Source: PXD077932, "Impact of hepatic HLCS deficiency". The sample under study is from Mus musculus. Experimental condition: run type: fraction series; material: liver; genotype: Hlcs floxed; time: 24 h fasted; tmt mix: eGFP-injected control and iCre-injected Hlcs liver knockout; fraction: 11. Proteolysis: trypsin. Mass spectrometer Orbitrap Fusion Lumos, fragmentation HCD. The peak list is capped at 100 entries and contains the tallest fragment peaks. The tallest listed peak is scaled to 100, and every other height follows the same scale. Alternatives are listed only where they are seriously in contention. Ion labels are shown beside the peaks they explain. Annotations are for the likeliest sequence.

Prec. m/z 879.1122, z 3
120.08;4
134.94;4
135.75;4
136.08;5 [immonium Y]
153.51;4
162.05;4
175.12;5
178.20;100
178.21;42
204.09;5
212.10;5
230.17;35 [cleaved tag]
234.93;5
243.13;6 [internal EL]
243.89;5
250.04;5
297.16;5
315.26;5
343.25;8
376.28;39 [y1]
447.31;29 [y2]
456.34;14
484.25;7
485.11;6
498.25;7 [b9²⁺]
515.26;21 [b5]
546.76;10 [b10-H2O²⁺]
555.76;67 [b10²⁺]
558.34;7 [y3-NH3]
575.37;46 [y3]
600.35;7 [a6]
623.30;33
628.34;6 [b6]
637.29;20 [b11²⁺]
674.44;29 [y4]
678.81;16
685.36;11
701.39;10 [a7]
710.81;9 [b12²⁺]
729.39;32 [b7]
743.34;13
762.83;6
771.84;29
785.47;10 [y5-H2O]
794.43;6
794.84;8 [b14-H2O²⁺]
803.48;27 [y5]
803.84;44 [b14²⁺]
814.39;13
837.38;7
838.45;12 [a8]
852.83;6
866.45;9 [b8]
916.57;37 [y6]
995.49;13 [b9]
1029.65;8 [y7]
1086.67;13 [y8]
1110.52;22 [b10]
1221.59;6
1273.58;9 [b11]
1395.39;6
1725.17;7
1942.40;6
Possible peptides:
1. RGATELTHEDYM[Oxidation]EGILEVQAK[TMT6plex] (high)
Modifications: oxidation on M12 and a TMT 6/10/11-plex tag on K21
Calculated mass: 2634.3162 Da
Error: -0.6 ppm
Explained intensity: 60%
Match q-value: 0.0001
Protein: 26S proteasome regulatory subunit 6A (Psmc3, O88685)
Residues: 413-433
Neutral mass: 2634.315 Da